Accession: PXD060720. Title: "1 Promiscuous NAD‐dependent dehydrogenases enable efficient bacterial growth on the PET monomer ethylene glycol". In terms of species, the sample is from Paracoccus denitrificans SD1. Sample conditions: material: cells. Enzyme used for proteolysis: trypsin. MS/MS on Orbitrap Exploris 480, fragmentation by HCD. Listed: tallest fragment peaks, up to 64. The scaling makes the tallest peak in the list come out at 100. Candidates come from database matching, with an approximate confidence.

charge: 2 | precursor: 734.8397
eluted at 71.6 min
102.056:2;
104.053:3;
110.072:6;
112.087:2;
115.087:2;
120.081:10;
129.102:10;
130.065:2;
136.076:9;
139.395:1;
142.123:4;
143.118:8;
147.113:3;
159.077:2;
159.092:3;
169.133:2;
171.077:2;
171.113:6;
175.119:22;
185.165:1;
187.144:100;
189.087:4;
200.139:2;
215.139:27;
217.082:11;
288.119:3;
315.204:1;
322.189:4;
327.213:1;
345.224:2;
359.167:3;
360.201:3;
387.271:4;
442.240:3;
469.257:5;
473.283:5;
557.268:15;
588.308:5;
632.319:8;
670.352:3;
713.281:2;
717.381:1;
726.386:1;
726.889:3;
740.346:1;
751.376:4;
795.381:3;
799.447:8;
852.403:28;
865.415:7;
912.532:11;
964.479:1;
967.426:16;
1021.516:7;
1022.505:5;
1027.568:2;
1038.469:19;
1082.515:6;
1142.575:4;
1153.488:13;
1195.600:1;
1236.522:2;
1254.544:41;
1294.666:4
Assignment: TITDADGYYFFR (near certain)
Calculated monoisotopic mass: 1467.6670 Da; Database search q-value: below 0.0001; Protein match: Protocatechuate 3,4-dioxygenase, beta subunit (Pden_3493, A1B7R9); Position in protein: 127-138; Neutral mass: 1467.665 Da; Residues whose order the peaks leave open: T1-I2
Assignments:
187.144: a2
1254.544: y10
852.403: y6
215.139: b2
175.119: y1
1038.469: y8
967.426: y7
1153.488: y9
217.082: int. TD
120.081: immonium F
136.076: immonium Y
632.319: y4
469.257: y3
189.087: int. TD-CO
322.189: y2
795.381: y5
288.119: int. TDA
1236.522: y10-H2O
112.087: immonium R-NH3
Looks chimeric with: AVRDDLPWELVR, 2+, precursor 734.90. Ions: b2 171.113, b3 327.213, y3 387.271, b4 442.240, b5 557.268, b6 670.352, y6 799.447, y7 912.532